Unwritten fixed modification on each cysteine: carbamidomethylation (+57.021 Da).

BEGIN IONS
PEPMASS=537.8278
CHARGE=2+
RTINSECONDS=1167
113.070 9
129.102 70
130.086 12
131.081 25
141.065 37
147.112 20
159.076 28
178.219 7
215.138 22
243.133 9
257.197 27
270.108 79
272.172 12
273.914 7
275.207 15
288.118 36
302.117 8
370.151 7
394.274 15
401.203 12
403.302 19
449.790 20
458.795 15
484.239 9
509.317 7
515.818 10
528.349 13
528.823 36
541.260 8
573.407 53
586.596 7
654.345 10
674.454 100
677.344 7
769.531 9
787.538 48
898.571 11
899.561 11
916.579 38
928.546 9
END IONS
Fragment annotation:
ion	m/z
y1	147.112
y2	275.207
y3	403.302
y5	573.407
y6	674.454
y7	787.538
y7 2+	394.274
y8	916.579
y8 2+	458.795
y9 2+	509.317
b2	159.076
b3	288.118
b4	401.203
b9	928.546
y1-H2O	129.102
y1-NH3	130.086
y2-H2O	257.197
y7-H2O	769.531
y8-H2O	898.571
y8-NH3	899.561
y8-H2O 2+	449.790
b2-H2O	141.065
b3-H2O	270.108
b5-H2O	484.239
b6-H2O	541.260
b7-H2O	654.345
a2	131.081
prec-H2O 2+	528.823
internal LT	215.138
internal EL	243.133
Plausible peptides:
- GTELTGIKKK (99%)
Molecular formula: C47H87N13O15
Precursor error: -3.2 ppm
Bond coverage: 8 of 9
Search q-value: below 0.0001
Organism: Flavobacterium johnsoniae
Observed mass: 1073.641 Da
Residues whose order the peaks leave open: G6-I7

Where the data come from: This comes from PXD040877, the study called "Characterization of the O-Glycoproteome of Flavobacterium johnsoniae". Sample origin: Flavobacterium johnsoniae UW101. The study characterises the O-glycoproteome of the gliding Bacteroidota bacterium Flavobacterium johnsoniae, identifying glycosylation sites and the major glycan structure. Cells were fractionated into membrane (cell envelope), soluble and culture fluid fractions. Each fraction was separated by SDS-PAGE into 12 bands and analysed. Sample conditions: strain: UW101; extract: SDS-PAGE gel bands, trypsin digest. Cleaved with trypsin. Recorded on Orbitrap Fusion Lumos.